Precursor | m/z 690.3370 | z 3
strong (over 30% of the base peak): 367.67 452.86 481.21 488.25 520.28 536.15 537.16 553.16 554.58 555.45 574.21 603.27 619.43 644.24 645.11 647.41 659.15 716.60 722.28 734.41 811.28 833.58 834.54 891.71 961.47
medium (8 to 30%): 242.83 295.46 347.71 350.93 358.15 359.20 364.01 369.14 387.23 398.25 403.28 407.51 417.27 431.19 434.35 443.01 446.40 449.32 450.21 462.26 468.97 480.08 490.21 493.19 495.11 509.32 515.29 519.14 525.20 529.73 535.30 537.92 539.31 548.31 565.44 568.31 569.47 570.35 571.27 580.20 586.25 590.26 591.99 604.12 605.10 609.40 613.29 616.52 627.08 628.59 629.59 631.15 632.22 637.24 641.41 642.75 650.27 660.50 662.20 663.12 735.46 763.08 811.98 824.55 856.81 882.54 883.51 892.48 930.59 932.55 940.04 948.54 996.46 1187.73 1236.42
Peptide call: [Acetyl]-TSAFC[Carbamidomethyl]IC[Carbamidomethyl]LLQVC[Carbamidomethyl]QSALR (strong)
Bond coverage: 10 of 16 | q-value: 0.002 | From protein: Probable eukaryotic initiation factor 4A (TCDM_08391, V5ASE8) | Position in protein: 74-90 | Species: Trypanosoma cruzi | Order not fixed by the main ion series: T1-F4, C5-I6, L16-R17
Peak assignments:
- 359.20: y3
- 367.67: y6^2+
- 431.19: b4-18
- 446.40: y4
- 449.32: b4
- 481.21: y8^2+
- 554.58: b9^2+
- 574.21: y5
- 722.28: b6
- 734.41: y6
- 735.46: y6 isotope
- 811.28: y13^2+
- 833.58: y7
- 891.71: b15^2+
- 961.47: y8
- 1187.73: y10
- 1236.42: b10

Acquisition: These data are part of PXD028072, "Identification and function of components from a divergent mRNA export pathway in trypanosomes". Sample source (organism): Trypanosoma cruzi Dm28c. The sample: strain: Dm28c; treatment: pull-down bait TceIF4AIII. The protease used was trypsin. Acquisition was done on LTQ Orbitrap XL ETD. Expect fragment mass errors of up to 0.5 m/z.